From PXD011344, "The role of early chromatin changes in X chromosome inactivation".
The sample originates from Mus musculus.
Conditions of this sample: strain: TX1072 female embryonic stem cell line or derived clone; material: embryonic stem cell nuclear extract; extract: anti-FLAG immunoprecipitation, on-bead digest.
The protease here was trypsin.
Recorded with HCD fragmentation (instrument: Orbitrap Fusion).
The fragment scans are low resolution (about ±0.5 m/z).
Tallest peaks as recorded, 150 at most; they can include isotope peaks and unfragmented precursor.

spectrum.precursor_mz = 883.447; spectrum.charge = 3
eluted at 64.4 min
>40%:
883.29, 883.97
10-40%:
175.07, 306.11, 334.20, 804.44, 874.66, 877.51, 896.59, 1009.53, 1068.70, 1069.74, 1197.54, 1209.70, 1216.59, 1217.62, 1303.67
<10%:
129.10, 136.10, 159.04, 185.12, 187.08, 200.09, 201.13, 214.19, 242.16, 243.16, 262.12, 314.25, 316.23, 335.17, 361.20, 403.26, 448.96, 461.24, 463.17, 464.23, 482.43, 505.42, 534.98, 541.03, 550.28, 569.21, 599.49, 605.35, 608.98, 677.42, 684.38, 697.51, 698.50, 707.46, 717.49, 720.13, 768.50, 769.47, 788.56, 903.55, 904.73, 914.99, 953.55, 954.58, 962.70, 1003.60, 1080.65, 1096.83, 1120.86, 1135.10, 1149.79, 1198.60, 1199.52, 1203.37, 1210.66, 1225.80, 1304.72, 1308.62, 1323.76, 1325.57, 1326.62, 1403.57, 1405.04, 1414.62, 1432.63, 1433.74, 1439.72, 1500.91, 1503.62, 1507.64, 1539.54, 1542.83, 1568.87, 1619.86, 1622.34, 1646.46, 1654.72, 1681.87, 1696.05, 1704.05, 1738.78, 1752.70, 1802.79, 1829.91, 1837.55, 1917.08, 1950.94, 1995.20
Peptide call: VARELQAQIAELQEDFESEKASR at M+1 [moderate]; VARELQAQIAELQ(deam)EDFESEKASR [very low]
Either deamidation, or the instrument picked a heavier isotope.
Protein match: Myosin-10 (Myh10, Q61879) | Position in protein: 1112-1134 | Observed mass: 2647.319 Da (M+1 peak)
Explained peaks (first sequence): 175.07 y1+ | 262.12 y2+ | 316.23 y3-NH3+ | 448.96 b8++ | 461.24 y4+ | 505.42 b9++ | 534.98 y9++ | 541.03 b10++ | 569.21 b5+ | 599.49 y10++ | 605.35 b11++ | 677.42 y6+ | 697.51 b6+ | 698.50 b6+ M+1 | 720.13 y12++ | 768.50 b7+ | 769.47 b7+ M+1 | 877.51 precursor-H2O+++ | 896.59 b8+ | 953.55 y8+ | 954.58 y8+ M+1 | 1009.53 b9+ | 1068.70 y9+ | 1080.65 b10+ | 1096.83 y19++ | 1197.54 y10+ | 1198.60 y10+ M+1 | 1209.70 b11+ | 1210.66 b11+ M+1 | 1308.62 y11-NH3+ | 1325.57 y11+ | 1326.62 y11+ M+1 | 1950.94 y17+